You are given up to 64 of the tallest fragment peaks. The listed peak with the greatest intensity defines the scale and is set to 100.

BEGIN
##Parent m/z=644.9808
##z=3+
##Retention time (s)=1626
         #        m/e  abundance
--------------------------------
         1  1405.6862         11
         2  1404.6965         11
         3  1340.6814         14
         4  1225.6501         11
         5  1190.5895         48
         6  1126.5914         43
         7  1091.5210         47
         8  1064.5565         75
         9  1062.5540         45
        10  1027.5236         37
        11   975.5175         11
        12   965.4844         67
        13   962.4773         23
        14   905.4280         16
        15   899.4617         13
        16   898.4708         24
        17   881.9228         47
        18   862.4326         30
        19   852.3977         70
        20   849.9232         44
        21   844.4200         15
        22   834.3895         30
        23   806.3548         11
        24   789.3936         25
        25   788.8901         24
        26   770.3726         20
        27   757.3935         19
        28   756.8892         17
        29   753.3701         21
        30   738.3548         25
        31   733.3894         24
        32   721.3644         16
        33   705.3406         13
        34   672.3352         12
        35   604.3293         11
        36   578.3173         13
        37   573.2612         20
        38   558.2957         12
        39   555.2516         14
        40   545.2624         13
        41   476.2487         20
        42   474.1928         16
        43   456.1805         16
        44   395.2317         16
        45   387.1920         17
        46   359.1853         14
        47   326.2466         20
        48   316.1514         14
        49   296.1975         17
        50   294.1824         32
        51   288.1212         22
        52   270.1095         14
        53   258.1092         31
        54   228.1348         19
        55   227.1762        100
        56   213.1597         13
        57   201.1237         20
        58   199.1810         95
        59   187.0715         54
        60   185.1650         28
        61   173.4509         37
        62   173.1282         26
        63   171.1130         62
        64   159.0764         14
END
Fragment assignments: 294.1824 = y2 +FK, 395.2317 = y3 +T, 558.2957 = y4 +Y, 705.3406 = y5 +M[+15.9949], 834.3895 = y6 +E, 962.4773 = y7 +K, 1091.5210 = y8 +E, 1190.5895 = y9 +V, 1404.6965 = y11 +DV, 753.3701 = y12(2+) +T, 788.8901 = y13(2+) +A, 881.9228 = y15(2+) +GE, 171.1130 = b2 +GI, 228.1348 = b3 +G, 898.4708 = y7-CH4SO, 1027.5236 = y8-CH4SO, 1126.5914 = y9-CH4SO, 1340.6814 = y11-CH4SO, 756.8892 = y13-CH4SO(2+), 844.4200 = y14-H2O(2+), 849.9232 = y15-CH4SO(2+), 258.1092 = internal GEA, 270.1095 = internal ATD-H2O, 288.1212 = internal ATD, 316.1514 = internal TDV, 387.1920 = internal EKE, 757.3935 = y13-CH4SO(2+) 13C, 789.3936 = y13(2+) 13C
Peptide candidates:
#1 GIGEATDVVEKEM[+15.9949]YTFK - firm
Molecular formula: C85H133N19O30S
Monoisotopic mass: 1931.9186 Da
Precursor error: +1.0 ppm
Bond coverage: 13 of 16
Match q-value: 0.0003
Protein: Histidine--tRNA ligase (hisS, Q8RGJ5)
Taxon: Fusobacterium nucleatum
Precursor neutral mass: 1931.921 Da
Looks chimeric with: ILVINC[+57.0215]GSSSLK (2+, m/z 645.86): 227.1762 = b2, 326.2466 = b3, 578.3173 = y6, 738.3548 = y7, 852.3977 = y8, 965.4844 = y9, 1064.5565 = y10

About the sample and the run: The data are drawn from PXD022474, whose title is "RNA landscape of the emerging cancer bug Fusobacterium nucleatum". Origin (species): Fusobacterium nucleatum subsp. nucleatum ATCC 23726. Conditions of this sample: strain: ATCC 23726. The protease here was trypsin. Fragmentation by HCD; spectra measured on Orbitrap Fusion.